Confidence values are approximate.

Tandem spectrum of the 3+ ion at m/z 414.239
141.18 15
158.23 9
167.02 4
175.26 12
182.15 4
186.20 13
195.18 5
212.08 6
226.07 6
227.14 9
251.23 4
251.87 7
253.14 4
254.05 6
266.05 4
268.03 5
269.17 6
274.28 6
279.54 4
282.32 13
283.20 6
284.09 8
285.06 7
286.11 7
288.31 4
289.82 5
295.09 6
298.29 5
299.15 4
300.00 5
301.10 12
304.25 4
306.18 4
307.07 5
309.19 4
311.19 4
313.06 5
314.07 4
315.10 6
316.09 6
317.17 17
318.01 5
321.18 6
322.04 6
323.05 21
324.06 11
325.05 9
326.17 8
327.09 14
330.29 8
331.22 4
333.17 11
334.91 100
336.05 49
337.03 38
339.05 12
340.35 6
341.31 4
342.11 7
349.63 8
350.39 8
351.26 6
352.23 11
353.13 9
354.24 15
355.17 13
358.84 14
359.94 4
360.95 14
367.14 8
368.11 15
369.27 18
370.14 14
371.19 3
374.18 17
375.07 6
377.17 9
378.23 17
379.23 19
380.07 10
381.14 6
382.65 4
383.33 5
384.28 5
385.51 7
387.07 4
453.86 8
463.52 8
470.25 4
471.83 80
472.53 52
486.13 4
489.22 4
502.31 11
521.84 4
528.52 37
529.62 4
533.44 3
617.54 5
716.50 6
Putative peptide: (+57.02)-KIPEVDKAQR (prob. 75%) / K(+57.02)IPEVDKAQR (prob. 15%)
Protein's organism: Mus musculus | Precursor neutral mass: 1239.695 Da
Matched peaks, assuming the first: 158.23 a1 or y1-NH3, 175.26 y1, 186.20 b1, 282.32 b2-NH3, 358.84 y6++, 374.18 y3, 375.07 y3 M+1, 378.23 b3-H2O, 379.23 b3-NH3, 471.83 y8++, 502.31 y4, 528.52 y9++, 716.50 y6

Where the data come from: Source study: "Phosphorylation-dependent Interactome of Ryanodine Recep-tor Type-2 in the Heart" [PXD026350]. Material from Mus musculus was analysed. The digest was prepared with trypsin. Spectra were acquired by CID fragmentation; the instrument was LTQ Orbitrap Discovery. Fragments were measured at unit resolution, so match them within 0.5 m/z.